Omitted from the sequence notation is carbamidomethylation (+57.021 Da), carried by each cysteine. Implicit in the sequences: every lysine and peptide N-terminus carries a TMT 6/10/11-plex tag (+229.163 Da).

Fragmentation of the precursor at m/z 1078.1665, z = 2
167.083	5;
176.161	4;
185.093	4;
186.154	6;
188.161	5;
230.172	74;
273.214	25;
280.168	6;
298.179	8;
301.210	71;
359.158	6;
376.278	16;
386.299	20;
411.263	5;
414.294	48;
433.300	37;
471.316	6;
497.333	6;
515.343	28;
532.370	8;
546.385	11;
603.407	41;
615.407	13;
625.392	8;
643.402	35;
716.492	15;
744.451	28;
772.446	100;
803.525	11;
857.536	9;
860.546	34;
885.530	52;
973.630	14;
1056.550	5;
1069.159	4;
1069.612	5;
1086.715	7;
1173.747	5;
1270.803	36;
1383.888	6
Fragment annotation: 376.28 y1 | 433.30 y2 | 546.39 y3 | 603.41 y4 | 716.49 y5 | 803.53 y6 | 860.55 y7 | 973.63 y8 | 1086.72 y9 | 1173.75 y10 | 1270.80 y11 | 1383.89 y12 | 301.21 b1 | 414.29 b2 | 515.34 b3 | 643.40 b4 | 772.45 b5 | 885.53 b6 | 1069.61 b8 | 497.33 b3-H2O | 625.39 b4-H2O | 273.21 a1 | 386.30 a2 | 615.41 a4 | 744.45 a5 | 857.54 a6 | 1069.16 parent-H2O++ | 167.08 int PS-H2O | 185.09 int PS | 280.17 int LPS-H2O | 298.18 int LPS | 359.16 int TQE | 411.26 int LPSL | 230.17 tag ion
ID: AITQELPSLLGSIGLGK - good
Chemical formula: C92[13C]8H173N21[15N]2O28
Precursor error: +7.2 ppm
Bonds covered: 16 of 16
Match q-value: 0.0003
Taxon: Mus musculus
Precursor neutral mass: 2154.318 Da
Residues the ladder does not order: none

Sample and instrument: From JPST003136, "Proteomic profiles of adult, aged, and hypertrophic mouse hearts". The sample was prepared from Mus musculus. The study examines how protein isoform usage in the mouse heart changes with age and with isoproterenol-induced pathological hypertrophy, compared with the fetal gene program. Adult and aged mice of both sexes received saline or isoproterenol by osmotic pump for 7 or 14 days. Left ventricle proteomes were multiplexed with TMT 10-plex. Sample conditions: strain: C57BL/6J; material: heart left ventricle. Enzyme used for proteolysis: trypsin. Peptides were fragmented with HCD and the spectra were recorded on Q Exactive.